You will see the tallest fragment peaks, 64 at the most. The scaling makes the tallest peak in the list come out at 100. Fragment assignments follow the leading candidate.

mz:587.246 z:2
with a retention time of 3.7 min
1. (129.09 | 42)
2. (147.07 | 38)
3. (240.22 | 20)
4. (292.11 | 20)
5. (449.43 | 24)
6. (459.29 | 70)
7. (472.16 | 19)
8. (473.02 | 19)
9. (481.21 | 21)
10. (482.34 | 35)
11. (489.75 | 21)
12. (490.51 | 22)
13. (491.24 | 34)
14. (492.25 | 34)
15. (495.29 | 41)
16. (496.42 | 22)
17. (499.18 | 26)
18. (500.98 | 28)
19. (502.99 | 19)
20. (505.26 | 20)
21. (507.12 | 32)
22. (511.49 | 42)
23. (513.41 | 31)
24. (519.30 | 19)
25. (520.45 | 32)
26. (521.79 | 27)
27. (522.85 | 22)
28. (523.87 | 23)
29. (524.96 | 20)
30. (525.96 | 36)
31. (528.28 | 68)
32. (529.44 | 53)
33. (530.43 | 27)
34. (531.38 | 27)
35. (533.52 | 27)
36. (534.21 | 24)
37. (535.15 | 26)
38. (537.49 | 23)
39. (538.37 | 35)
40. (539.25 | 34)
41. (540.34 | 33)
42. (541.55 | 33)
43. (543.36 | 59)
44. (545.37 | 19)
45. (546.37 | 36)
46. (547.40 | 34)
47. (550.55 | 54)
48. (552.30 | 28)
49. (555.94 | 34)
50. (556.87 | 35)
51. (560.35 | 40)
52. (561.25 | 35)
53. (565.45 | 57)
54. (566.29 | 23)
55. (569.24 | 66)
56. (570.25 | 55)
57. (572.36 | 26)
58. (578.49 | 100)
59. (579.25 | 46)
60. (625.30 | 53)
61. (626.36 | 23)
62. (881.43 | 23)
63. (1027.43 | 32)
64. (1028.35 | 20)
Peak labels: 129.09 is y1-H2O; 147.07 is y1; 507.12 is y8++; 578.49 is prec-H2O++; 881.43 is y7-NH3 or b8-NH3; 1027.43 is b9; 1028.35 is b9 isotope
Putative peptide: GCDRDTYSEK
P(correct): 95%
Formula: C46H72N14O20S
Calculated monoisotopic mass: 1172.4768 Da
Share of listed intensity explained: 13%
Protein: Calsyntenin-1 (CLSTN1, O94985)
Observed mass: 1172.477 Da

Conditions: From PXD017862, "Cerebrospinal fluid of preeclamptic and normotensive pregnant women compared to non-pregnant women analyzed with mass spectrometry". The sample originates from Homo sapiens. Recorded for this sample: material: cerebrospinal fluid; clinical group: non-pregnant. Digest: trypsin. MS/MS on Orbitrap Fusion Lumos, fragmentation by HCD. MS2 resolution: low (0.5 m/z tolerance).